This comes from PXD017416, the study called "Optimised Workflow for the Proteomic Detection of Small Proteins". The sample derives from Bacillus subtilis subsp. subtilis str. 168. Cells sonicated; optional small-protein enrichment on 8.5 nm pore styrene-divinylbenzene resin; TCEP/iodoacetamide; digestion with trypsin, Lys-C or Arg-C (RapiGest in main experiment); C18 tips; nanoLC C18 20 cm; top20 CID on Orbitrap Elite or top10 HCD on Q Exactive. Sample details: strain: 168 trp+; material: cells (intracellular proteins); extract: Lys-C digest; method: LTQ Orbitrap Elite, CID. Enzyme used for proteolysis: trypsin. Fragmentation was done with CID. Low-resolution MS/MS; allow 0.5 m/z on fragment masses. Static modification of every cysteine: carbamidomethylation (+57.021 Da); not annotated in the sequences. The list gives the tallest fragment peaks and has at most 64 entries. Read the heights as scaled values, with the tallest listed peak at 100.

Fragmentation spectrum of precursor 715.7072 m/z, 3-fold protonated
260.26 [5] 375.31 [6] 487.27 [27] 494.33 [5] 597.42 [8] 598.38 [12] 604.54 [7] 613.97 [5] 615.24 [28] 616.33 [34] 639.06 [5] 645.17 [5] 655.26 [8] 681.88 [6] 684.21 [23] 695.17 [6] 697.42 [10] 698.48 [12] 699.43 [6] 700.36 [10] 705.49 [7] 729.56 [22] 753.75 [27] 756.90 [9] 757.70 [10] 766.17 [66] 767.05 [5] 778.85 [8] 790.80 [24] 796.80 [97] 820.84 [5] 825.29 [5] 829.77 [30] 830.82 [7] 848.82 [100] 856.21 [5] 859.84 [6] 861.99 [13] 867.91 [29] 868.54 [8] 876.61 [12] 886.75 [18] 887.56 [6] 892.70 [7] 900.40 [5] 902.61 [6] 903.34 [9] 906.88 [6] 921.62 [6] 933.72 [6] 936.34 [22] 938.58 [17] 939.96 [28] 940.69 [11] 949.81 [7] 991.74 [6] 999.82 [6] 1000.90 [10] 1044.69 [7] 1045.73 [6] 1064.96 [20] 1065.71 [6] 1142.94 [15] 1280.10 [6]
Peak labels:
y13²⁺: 766.17
y5: 616.33
b15²⁺ or y14²⁺: 829.77
b6: 615.24
b5 or y4: 487.27
b17²⁺: 936.34
y6: 729.56
y15²⁺ or b16²⁺: 886.75
b9: 938.58
y5-H2O or b6-NH3: 598.38
y7: 876.61
b6-H2O: 597.42
y10²⁺: 604.54
b8: 825.29
Peptide call: SNDGLQPLIESDFIEIVQK 99%
Modified residues: none; Formula: C95H153N23O33; Precursor mass error: -0.2 ppm; Share of listed intensity explained: 32%; Cleavage: one end was not made by the enzyme; Order taken from the database: S1-Q6, P7-L8, E10-D12, E15-V17, Q18-K19